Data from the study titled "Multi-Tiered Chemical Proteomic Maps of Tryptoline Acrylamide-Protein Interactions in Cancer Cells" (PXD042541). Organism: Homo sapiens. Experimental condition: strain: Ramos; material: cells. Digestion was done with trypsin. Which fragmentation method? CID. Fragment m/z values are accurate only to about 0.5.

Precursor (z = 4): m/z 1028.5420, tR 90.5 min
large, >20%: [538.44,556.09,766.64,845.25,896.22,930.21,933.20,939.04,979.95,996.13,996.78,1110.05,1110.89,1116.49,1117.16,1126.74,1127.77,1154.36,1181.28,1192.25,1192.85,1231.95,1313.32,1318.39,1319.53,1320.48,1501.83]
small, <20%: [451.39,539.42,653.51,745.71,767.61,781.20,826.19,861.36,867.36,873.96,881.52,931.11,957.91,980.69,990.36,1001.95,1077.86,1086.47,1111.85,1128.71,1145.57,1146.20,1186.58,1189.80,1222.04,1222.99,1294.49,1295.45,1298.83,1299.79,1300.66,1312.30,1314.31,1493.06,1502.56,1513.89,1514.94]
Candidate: [+304.2071]-LEMK[+304.2071]PGPQAQGLVMEAATHSQGDGSTDLDSK[+304.2071]
Est. probability: 0.99
PTMs: a TMTpro tag on the N-terminus, a TMTpro tag on K4 and a TMTpro tag on K31
Molecular formula: C156[13C]21H291N41[15N]6O59S2
Mass error: +5.0 ppm
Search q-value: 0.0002
Source protein: Dynamin-binding protein (DNMBP, Q6XZF7)
Protein positions: 521-551
What each peak is: 451.39 y1; 538.44 y2; 653.51 y3; 766.64 y4; 881.52 y5; 1126.74 y8; 1298.83 y10; 1513.89 y12; 826.19 y13^2+; 1110.89 b4; 556.09 b4^2+; 745.71 b8^2+; 781.20 b9^2+; 845.25 b10^2+; 873.96 b11^2+; 930.21 b12^2+; 979.95 b13^2+; 1110.05 b15^2+; 896.22 b20^3+; 957.91 b22^3+; 996.13 b23^3+; 1192.25 b29^3+; 1189.80 b5-18; 1077.86 y18^2+ or b26^3+; 1145.57 b16^2+ or y28^3+; 539.42 y2 M+1; 767.61 y4 M+1; 1111.85 b4 M+1; 1127.77 y8 M+1